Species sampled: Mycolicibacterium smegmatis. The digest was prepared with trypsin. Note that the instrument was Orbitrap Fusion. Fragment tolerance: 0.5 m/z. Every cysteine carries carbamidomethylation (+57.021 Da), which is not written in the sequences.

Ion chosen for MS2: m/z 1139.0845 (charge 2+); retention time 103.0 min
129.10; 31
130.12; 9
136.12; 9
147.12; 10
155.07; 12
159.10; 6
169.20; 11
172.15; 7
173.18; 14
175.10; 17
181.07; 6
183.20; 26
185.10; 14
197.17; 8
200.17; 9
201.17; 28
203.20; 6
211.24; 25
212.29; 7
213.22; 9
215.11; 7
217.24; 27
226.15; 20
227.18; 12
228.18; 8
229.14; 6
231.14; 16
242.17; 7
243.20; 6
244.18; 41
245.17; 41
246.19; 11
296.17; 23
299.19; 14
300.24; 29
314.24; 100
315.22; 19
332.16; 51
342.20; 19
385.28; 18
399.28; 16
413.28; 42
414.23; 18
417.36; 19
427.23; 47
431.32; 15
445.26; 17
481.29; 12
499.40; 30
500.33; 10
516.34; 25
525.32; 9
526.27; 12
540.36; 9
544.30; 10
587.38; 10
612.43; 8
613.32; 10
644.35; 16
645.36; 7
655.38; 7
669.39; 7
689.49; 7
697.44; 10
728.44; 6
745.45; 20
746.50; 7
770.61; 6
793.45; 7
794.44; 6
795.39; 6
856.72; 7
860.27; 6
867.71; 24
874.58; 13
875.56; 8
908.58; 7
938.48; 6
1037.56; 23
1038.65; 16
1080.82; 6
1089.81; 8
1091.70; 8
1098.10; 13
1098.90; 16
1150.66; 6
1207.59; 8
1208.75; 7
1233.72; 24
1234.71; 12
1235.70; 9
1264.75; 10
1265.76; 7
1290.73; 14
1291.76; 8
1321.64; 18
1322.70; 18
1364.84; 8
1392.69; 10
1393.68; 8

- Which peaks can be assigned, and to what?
  - 147.12: y1 +K
- 244.18: y2 +P
- 315.22: y3 +A
- 516.34: y6 +GGS
- 587.38: y7 +A
- 644.35: y8 +G
- 745.45: y9 +T
- 874.58: y10 +E
- 1037.56: y11 +Y
- 1150.66: y12 +L
- 1207.59: y13 +G
- 1264.75: y14 +G
- 1321.64: y15 +G
- 1392.69: y16 +A
- 245.17: b2 +ML
- 332.16: b3 +S
- 445.26: b4 +I
- 544.30: b5 +V
- 129.10: y1-H2O
- 226.15: y2-H2O
- 385.28: y4-NH3
- 728.44: y9-NH3
- 314.24: b3-H2O
- 427.23: b4-H2O
- 526.27: b5-H2O
- 938.48: b9-H2O
- 217.24: a2
- 417.36: a4
- 613.32: a6
- 136.12: Y immonium
- 645.36: y8 isotope
- 746.50: y9 isotope
- 875.56: y10 isotope
- 1038.65: y11 isotope
- 1208.75: y13 isotope
- 1265.76: y14 isotope
- 1322.70: y15 isotope
- 1393.68: y16 isotope

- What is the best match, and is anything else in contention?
  MLSIVPLMAGGGLYETGAGGSAPK - 99%

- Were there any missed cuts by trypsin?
  Zero missed sites.

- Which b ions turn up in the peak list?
  b2, b3, b4 and b5.